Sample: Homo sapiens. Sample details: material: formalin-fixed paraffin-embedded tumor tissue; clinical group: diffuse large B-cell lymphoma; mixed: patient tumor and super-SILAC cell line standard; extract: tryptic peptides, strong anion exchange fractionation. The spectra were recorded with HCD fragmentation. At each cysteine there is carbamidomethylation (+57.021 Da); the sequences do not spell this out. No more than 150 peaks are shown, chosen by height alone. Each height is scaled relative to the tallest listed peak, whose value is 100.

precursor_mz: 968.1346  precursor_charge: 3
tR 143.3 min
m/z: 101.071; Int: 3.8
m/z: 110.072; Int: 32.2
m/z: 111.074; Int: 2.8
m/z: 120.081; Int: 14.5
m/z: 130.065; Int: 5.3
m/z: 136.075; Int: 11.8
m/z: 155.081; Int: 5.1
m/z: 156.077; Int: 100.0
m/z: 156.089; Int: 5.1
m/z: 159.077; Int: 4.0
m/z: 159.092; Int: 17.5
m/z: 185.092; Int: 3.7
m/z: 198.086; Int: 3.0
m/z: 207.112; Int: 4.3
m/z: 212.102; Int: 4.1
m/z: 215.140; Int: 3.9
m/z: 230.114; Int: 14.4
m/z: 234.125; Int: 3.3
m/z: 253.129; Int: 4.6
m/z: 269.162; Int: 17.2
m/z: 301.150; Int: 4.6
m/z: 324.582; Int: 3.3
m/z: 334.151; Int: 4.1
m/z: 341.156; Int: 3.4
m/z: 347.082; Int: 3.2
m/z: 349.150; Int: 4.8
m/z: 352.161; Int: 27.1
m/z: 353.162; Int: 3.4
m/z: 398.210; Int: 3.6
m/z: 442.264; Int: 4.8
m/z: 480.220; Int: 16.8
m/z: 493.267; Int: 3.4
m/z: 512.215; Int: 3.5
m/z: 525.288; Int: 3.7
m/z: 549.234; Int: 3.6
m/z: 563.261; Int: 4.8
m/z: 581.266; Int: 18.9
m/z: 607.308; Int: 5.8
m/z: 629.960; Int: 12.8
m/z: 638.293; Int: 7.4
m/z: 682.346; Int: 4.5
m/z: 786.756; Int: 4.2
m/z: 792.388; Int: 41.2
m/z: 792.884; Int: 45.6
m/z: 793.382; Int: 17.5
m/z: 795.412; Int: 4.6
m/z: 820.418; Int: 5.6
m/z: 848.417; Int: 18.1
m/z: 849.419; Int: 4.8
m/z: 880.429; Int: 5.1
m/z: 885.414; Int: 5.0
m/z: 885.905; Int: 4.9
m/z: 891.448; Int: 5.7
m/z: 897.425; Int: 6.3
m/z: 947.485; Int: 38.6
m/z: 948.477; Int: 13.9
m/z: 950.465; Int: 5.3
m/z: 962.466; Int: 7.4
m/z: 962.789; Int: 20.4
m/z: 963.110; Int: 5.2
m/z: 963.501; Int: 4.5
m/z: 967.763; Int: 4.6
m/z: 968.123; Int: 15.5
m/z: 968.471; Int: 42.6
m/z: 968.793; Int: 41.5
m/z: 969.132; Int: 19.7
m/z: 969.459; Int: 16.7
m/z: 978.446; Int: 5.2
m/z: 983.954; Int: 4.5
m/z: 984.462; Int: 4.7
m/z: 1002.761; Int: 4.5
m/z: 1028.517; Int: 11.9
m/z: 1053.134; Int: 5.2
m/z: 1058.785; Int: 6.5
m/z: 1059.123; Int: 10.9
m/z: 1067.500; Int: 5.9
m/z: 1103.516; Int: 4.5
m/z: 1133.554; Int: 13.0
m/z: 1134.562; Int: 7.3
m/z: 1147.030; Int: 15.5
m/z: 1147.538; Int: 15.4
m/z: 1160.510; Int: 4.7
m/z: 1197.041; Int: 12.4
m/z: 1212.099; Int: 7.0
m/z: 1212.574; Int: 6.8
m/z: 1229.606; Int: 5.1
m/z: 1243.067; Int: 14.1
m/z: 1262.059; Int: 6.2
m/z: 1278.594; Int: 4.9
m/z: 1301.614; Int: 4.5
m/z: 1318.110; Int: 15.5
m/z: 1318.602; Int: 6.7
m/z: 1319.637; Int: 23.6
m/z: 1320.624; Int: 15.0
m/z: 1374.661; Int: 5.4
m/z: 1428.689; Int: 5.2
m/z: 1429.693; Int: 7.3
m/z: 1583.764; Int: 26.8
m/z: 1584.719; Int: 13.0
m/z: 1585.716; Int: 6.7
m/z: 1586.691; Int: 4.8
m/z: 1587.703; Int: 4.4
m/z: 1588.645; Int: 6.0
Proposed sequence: VDHQTGPIVWGEPGTN[Deamidated]GQHAFYQLIH
Confidence in the match: firm, 98%
Modifications: deamidation on N16; Source protein: Glucose-6-phosphate isomerase (GPI, P06744); Location: 371-396; Protein's organism: Homo sapiens; Neutral mass: 2901.382 Da; Stretches of unproven order: V1-H3, P7-I8, G11-E12, P13-G14, T15-N16, G17-Q18, H19-A20, F21-Y22, Q23-L24
What each peak is: 156.077 -> y1, 269.162 -> y2, 820.418 -> y6, 1028.517 -> y8, 607.308 -> y10++, 1429.693 -> y12, 1583.764 -> y14, 792.388 -> y14++, 885.414 -> y16++, 978.446 -> y17++, 1212.099 -> y22++, 352.161 -> b3, 480.220 -> b4, 581.266 -> b5, 638.293 -> b6, 848.417 -> b8, 947.485 -> b9, 1133.554 -> b10, 1319.637 -> b12, 1197.041 -> b22++, 493.267 -> y4-NH3, 334.151 -> b3-H2O, 563.261 -> b5-H2O, 1301.614 -> b12-H2O, 962.466 -> precursor-NH3+++, 155.081 -> internal GP, 159.077 -> internal TG, 212.102 -> internal QT-H2O, 230.114 -> internal QT, 101.071 -> immonium Q, 110.072 -> immonium H, 120.081 -> immonium F, 136.075 -> immonium Y, 159.092 -> immonium W, 111.074 -> immonium H isotope, 353.162 -> b3 isotope, 792.884 -> y14++ isotope, 793.382 -> y14++ 2nd isotope, 849.419 -> b8 isotope, 1134.562 -> b10 isotope